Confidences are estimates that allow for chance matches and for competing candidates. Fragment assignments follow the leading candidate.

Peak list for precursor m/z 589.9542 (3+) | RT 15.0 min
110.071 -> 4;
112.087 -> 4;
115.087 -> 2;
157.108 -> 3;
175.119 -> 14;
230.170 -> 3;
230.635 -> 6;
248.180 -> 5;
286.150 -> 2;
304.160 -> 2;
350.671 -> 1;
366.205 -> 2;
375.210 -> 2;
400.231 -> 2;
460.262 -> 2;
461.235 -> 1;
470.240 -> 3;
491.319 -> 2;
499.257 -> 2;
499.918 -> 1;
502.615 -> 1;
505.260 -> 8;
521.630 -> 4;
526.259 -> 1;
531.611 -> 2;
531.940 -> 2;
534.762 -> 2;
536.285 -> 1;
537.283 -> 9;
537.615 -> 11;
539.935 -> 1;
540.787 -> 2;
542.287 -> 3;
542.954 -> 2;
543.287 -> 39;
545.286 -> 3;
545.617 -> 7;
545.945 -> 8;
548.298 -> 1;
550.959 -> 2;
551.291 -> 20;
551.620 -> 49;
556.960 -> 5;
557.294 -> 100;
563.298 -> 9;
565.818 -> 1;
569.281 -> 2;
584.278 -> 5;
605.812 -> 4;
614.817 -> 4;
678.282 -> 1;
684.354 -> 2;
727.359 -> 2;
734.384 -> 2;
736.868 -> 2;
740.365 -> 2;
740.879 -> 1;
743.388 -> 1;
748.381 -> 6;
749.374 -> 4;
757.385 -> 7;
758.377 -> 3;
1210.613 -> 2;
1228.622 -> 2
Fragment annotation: 175.119 y1; 304.160 y2; 460.262 y3; 230.635 y3++; 470.240 y7++; 534.762 y8++; 350.671 b3++; 157.108 y1-H2O; 286.150 y2-H2O; 461.235 y7-H2O++; 366.205 b4-H3PO4++; 548.298 b7-H3PO4++; 1210.613 b8-H3PO4; 605.812 b8-H3PO4++; 748.381 b10-H3PO4++; 557.294 precursor-H3PO4+++; 584.278 precursor-NH3+++; 110.071 imm. H; 112.087 imm. R-NH3; 230.170 intact tag
Candidate: (tmt)-FRS(ph)EHNLDRER
Estimated probability: 99%
Could also be: none in contention
PTMs: a TMT 6/10/11-plex tag on the N-terminus and phosphorylation on S3
Formula: C68[13C]4H116N24[15N]O25P
Explained intensity: 41%
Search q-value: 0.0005
Source protein: Tight junction protein ZO-2a isoform X1 (tjp2a, A0A8M3B637)
Location: 314-324
Protein's organism: Danio rerio

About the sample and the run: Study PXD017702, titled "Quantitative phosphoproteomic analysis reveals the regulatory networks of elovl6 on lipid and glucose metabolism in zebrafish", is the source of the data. This one is from Danio rerio. The sample: material: liver; extract: IMAC phosphopeptide enrichment; tmt mix: wild type and elovl6 knockout livers. The digesting enzyme was trypsin. MS/MS on Q Exactive Plus, fragmentation by HCD.